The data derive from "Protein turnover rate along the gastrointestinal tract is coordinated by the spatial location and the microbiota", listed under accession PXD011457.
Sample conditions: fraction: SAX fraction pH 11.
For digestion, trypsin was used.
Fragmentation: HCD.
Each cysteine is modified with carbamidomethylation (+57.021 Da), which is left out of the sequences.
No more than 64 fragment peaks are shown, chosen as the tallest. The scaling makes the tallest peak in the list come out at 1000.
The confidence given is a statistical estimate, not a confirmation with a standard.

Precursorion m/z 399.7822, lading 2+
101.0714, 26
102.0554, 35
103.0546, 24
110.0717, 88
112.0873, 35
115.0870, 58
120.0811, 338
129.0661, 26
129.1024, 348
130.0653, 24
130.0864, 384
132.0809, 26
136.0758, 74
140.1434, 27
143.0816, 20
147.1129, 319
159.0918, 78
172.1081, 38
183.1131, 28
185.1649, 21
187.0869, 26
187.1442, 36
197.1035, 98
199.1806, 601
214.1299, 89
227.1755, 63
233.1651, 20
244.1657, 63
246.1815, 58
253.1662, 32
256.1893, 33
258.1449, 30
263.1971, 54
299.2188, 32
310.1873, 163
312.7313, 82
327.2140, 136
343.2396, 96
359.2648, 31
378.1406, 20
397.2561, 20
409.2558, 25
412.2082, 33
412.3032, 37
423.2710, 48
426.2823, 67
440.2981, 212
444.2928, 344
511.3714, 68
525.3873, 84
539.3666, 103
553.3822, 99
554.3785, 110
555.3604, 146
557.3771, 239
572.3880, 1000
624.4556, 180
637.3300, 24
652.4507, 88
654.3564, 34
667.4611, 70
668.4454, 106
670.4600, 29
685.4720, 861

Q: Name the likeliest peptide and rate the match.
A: LLGRLVK
Est. probability: 0.99

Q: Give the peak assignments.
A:
147.1129 y1
246.1815 y2
359.2648 y3
572.3880 y5
685.4720 y6
343.2396 y6^2
227.1755 b2
440.2981 b4
553.3822 b5
652.4507 b6
129.1024 y1-H2O
130.0864 y1-NH3
555.3604 y5-NH3
668.4454 y6-NH3
423.2710 b4-NH3
199.1806 a2
412.3032 a4
525.3873 a5
624.4556 a6
214.1299 int. GR
327.2140 int. LGR
426.2823 int. GRLV
112.0873 imm(R-NH3)

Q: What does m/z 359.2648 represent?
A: For m/z 359.2648, the assignment is y3: the last 3 residues (LVK), charge 1+.

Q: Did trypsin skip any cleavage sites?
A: 1, located after R4.

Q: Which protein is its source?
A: Aspartate--tRNA ligase, cytoplasmic (Dars1, Q922B2), residues 375 to 381.